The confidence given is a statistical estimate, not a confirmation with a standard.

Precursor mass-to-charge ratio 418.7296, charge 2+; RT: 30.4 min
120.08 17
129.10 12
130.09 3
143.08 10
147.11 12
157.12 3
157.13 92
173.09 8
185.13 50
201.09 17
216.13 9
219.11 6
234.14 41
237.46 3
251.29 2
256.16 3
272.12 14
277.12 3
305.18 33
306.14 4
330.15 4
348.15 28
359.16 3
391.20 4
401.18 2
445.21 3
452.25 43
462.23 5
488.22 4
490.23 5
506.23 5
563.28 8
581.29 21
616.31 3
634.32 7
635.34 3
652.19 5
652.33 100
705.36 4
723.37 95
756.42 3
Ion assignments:
* 652.33 = y6
* 723.37 = y7
* 157.13 = a2
* 185.13 = b2
* 452.25 = y4
* 234.14 = y2
* 305.18 = y3
* 348.15 = internal AEF
* 581.29 = y5
* 120.08 = F immonium
* 201.09 = internal AE
* 272.12 = internal AAE
* 147.11 = y1
* 129.10 = y1-H2O
* 143.08 = internal AA
* 216.13 = y2-H2O
* 173.09 = internal AE-CO
* 563.28 = y5-H2O
* 634.32 = y6-H2O
* 219.11 = internal FA
* 705.36 = y7-H2O
* 330.15 = internal AEF-H2O
* 306.14 = internal FAS
* 130.09 = y1-NH3
* 277.12 = internal EF
* 256.16 = b3
Top hit: LAAEFASK
Conf.: 0.99
Modified residues: none; Elemental formula: C38H61N9O12; Monoisotopic mass: 835.4440 Da; Precursor mass error: +0.8 ppm; Intensity explained: 93%; Protein match: Coagulation factor V (F5, P12259); Protein positions: 1953-1960; Measured neutral mass: 835.445 Da

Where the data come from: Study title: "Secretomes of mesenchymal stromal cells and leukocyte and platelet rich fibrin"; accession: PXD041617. Source species: Homo sapiens. Recorded for this sample: material: L-PRF conditioned medium; extract: conditioned medium, 3 kDa ultrafiltration. The proteins were cleaved with trypsin. Precursors were fragmented using HCD; instrument: LTQ Orbitrap Elite.